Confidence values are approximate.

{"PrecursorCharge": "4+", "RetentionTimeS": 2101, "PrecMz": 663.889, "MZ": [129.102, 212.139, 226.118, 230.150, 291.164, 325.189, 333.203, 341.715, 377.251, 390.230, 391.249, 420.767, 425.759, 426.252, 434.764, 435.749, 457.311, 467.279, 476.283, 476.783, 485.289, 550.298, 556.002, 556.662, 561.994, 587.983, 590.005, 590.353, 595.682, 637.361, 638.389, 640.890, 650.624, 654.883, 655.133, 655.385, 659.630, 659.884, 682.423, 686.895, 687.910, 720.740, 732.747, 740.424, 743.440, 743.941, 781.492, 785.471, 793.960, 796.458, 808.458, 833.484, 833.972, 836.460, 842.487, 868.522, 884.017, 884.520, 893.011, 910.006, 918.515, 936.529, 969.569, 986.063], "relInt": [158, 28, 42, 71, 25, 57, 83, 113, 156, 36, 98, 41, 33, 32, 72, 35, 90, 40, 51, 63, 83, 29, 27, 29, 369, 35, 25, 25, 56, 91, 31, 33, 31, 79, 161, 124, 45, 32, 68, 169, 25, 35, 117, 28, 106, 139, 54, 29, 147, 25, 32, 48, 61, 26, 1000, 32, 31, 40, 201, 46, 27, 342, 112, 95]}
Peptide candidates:
  TKKVPQVSTPTLVEVSRNLGKVGSK [firm]
Mods: none
Elemental formula: C116H206N34O36
Calculated mass: 2651.5334 Da
From protein: Albumin (ALB, P02768)
Position in protein: 436-460
Precursor neutral mass: 2651.527 Da
Peak labels:
mz,ion
129.102,y1-H2O
212.139,b2-H2O
226.118,internal PQ
230.150,b2
291.164,y3
333.203,b6-NH3²⁺
341.715,b6²⁺
390.230,y4
391.249,b7²⁺
425.759,b8-H2O²⁺
426.252,b8-NH3²⁺
434.764,b8²⁺
457.311,b4
476.283,b9-H2O²⁺
485.289,b9²⁺
561.994,y16³⁺
595.682,y17³⁺
637.361,y12²⁺
659.630,p-NH3⁴⁺
659.884,p-NH3⁴⁺ iso1
682.423,b6
686.895,y13²⁺
732.747,y21³⁺
743.440,y14²⁺
743.941,y14²⁺ iso1
781.492,b7
793.960,y15²⁺
833.484,y16-H2O²⁺
833.972,y16-NH3²⁺
842.487,y16²⁺
868.522,b8
893.011,y17²⁺
936.529,y18²⁺
969.569,b9
986.063,y19²⁺

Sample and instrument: This sample is of Homo sapiens origin. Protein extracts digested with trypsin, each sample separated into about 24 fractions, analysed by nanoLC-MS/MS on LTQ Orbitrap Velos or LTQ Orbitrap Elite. The data were collected using HCD fragmentation.